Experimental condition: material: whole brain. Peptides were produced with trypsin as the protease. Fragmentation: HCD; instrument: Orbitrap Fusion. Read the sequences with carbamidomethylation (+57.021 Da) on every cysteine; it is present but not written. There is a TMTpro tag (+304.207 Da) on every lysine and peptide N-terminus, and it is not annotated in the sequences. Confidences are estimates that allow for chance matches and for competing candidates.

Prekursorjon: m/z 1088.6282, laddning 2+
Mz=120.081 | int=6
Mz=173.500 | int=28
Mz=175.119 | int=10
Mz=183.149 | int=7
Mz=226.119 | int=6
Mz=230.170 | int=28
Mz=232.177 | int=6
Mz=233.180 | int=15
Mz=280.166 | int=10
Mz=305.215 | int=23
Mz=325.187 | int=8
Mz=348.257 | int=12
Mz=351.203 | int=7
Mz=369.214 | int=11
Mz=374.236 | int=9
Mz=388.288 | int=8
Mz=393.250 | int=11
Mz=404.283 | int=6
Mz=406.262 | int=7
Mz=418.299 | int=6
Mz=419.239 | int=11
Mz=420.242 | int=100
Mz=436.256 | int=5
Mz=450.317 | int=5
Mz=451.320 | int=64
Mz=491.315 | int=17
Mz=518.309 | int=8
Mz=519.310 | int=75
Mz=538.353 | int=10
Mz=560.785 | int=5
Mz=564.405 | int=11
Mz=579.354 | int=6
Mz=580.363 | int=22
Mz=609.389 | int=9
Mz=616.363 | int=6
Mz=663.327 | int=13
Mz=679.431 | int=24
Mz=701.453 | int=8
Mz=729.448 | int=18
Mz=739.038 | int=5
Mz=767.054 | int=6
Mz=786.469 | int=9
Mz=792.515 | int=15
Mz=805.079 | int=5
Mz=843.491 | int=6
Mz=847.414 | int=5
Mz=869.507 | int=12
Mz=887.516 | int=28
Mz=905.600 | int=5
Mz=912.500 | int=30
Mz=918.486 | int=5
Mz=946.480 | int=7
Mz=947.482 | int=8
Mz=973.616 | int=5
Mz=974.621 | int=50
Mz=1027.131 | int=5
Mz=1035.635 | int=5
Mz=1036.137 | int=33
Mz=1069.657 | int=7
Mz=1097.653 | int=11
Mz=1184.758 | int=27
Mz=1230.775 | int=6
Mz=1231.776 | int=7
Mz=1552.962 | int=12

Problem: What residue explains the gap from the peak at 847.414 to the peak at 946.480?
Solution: Here the gap is 99.066, a match for valine (V) with its residue mass of 99.068.

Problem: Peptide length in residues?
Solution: Length: 15 residues.

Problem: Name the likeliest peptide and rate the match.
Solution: {"DNEPSVPNLLALASK": "99%"}

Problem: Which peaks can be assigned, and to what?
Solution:
305.215 → intact tag
325.187 → int(PNL)
420.242 → b1
451.320 → y1
538.353 → y2
609.389 → y3
663.327 → b3
847.414 → b5
918.486 → a6
946.480 → b6
947.482 → b6 M+1
1230.775 → y9
1231.776 → y9 M+1

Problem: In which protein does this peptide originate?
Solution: N-acetylated alpha-linked acidic dipeptidase-like 2 (Naaladl2, A0A8I6ACN8), residues 664 to 678.

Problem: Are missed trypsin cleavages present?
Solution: Missed cleavages: none.

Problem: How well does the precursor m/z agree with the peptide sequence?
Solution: Referenced to the computed m/z of 1088.6271, the error is +1.0 ppm.

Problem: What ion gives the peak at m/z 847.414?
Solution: The peak at m/z 847.414 comes from b5, that is, the first 5 residues (DNEPS), charge 1+.